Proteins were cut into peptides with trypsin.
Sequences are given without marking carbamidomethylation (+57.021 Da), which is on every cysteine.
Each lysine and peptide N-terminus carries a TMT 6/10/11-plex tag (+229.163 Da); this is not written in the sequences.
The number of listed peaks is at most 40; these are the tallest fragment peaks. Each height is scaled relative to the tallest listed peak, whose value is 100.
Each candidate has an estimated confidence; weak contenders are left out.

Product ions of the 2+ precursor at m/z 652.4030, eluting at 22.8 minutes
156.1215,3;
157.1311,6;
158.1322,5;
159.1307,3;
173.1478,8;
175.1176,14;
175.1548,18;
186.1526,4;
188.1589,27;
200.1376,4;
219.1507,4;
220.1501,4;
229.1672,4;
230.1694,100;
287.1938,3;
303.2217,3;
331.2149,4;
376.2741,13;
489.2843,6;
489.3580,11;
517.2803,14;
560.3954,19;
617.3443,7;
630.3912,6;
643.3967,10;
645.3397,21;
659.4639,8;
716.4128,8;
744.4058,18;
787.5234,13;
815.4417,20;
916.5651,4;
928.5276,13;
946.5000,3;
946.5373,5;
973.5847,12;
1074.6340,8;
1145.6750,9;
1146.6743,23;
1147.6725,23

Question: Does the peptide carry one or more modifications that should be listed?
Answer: No.

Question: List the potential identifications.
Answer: TGEQVAIK
How sure: 99%
Other possibilities: -

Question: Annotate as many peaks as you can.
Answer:
376.2741: y1
489.3580: y2
560.3954: y3
659.4639: y4
787.5234: y5
916.5651: y6
973.5847: y7
331.2149: b1
517.2803: b3
645.3397: b4
744.4058: b5
815.4417: b6
928.5276: b7
303.2217: a1
489.2843: a3
617.3443: a4
716.4128: a5
643.3967: prec-H2O++
230.1694: cleaved tag

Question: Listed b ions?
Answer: b1, b3, b4, b5, b6 and b7.